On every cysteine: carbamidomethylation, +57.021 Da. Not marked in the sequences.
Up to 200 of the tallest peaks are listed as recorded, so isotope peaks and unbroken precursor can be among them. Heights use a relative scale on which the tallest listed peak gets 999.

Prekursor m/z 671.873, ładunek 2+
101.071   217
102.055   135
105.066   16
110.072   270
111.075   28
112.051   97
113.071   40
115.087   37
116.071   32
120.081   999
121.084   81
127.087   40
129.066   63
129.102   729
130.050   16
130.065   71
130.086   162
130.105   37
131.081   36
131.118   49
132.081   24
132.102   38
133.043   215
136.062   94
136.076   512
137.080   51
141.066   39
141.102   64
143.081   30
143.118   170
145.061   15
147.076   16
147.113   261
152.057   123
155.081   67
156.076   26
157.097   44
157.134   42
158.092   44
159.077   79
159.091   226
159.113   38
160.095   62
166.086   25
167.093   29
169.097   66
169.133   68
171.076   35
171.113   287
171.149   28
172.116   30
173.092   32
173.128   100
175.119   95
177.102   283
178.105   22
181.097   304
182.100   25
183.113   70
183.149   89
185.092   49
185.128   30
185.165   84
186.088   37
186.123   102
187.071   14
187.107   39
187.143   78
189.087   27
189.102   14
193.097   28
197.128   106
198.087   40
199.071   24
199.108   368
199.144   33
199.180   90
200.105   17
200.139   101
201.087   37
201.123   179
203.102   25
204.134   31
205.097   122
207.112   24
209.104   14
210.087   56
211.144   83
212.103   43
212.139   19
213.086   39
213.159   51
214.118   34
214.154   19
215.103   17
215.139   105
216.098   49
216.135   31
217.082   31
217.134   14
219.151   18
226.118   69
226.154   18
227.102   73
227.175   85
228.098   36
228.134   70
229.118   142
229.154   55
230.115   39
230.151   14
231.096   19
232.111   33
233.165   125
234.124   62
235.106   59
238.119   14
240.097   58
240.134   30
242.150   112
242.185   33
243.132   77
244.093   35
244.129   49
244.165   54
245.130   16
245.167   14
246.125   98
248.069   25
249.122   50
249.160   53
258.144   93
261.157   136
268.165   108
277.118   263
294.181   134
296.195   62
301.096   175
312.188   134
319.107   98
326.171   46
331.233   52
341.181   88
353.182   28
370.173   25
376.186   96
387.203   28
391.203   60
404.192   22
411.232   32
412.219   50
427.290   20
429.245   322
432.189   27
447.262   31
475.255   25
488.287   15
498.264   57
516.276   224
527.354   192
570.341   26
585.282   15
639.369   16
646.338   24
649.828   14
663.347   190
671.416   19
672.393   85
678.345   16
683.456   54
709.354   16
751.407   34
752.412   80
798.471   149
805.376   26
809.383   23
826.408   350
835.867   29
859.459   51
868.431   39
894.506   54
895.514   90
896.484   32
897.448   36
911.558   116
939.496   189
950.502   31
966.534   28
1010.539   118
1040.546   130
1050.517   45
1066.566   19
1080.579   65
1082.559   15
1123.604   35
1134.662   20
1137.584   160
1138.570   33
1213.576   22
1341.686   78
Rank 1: ASCLLDGVPVALK 90%
PTMs: only the fixed ones | Theoretical neutral mass: 1341.7326 Da | Explained intensity: 15%
Fragment annotation: {"129.102": "y1-H2O", "130.086": "y1-NH3", "131.081": "a2", "133.043": "C(cam) immonium", "141.066": "b2-H2O", "147.113": "y1", "159.077": "b2", "242.185": "y2-H2O", "301.096": "b3-H2O", "319.107": "b3", "331.233": "y3", "432.189": "b4", "527.354": "y5", "798.471": "y8", "911.558": "y9"}

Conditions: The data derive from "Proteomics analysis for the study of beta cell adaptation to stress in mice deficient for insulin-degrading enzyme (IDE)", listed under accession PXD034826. Species: Mus musculus. Sample details: strain: NOD; material: pancreatic islets. Digestion of the proteins employed trypsin. Measured on timsTOF. Fragments with a clear isotope pattern were recalculated as singly charged ions.